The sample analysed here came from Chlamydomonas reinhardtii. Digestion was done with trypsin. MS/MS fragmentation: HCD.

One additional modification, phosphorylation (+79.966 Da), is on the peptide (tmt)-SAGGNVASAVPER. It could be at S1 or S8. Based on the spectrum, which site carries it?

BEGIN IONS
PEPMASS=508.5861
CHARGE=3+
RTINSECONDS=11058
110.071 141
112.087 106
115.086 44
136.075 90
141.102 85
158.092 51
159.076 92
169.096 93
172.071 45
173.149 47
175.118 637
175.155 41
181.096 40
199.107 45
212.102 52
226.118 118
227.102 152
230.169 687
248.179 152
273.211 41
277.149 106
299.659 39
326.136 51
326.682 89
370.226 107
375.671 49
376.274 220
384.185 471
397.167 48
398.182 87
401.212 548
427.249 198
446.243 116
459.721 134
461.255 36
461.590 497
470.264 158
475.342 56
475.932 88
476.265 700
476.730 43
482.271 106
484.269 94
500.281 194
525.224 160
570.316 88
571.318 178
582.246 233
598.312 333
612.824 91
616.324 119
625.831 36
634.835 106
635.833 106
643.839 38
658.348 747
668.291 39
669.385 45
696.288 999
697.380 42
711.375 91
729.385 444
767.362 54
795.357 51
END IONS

Looking at y6 at 658.348, b5 at 696.288 and y7 at 729.385, the match is with S1, not with S8. With the modification at S1, the peptide reads (tmt)-S(ph)AGGNVASAVPER.

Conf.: 0.99
Peaks accounted for: {"imm(R-NH3)": 112.087, "y1-NH3": 158.092, "internal AS": 159.076, "internal GN": 172.071, "y1": 175.118, "internal PE-CO": 199.107, "internal PE": 227.102, "intact tag": 230.169, "b2-H3PO4": 370.226, "y3-NH3": 384.185, "b1": 397.167, "y3": 401.212, "b3-H3PO4": 427.249, "y4-H2O": 482.271, "b4-H3PO4": 484.269, "y4": 500.281, "b3": 525.224, "y5": 571.318, "b4": 582.246, "b5-H3PO4": 598.312, "y6": 658.348, "a5": 668.291, "b5": 696.288, "b6-H3PO4": 697.380, "y7-H2O": 711.375, "y7": 729.385, "a6": 767.362, "b6": 795.357}